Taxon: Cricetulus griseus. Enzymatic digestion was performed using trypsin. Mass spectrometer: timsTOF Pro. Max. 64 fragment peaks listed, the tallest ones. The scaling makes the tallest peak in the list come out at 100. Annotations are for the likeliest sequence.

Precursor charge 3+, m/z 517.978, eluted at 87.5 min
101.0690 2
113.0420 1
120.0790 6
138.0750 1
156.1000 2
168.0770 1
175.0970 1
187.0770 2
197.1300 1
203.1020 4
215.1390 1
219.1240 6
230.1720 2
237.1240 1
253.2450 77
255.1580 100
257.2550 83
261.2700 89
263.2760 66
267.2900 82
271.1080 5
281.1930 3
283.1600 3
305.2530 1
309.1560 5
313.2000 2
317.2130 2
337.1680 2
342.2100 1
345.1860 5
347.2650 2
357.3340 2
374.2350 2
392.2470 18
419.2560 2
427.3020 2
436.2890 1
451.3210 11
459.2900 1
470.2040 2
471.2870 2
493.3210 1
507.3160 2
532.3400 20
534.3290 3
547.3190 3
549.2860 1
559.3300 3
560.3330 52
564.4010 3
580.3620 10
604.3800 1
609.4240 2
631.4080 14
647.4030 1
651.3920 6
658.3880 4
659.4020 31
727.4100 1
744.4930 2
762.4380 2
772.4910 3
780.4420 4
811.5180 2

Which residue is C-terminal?
Lysine, written K.

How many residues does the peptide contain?
Residues: 9.

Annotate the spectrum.
mz,ion
451.3210,y1
580.3620,y2
651.3920,y3
780.4420,y4
392.2470,b1
560.3330,b3
659.4020,b4
772.4910,b5
762.4380,y4-H2O
471.2870,b2-H2O
532.3400,a3
631.4080,a4
744.4930,a5

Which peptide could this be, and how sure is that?
(+304.21)-SPAVLEAEK(+304.21)
Match confidence: confident, 99%

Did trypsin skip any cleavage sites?
Zero missed sites.

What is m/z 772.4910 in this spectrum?
At m/z 772.4910: b5, corresponding to the first 5 residues (SPAVL), charge 1+.

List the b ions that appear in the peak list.
b1, b3, b4 and b5.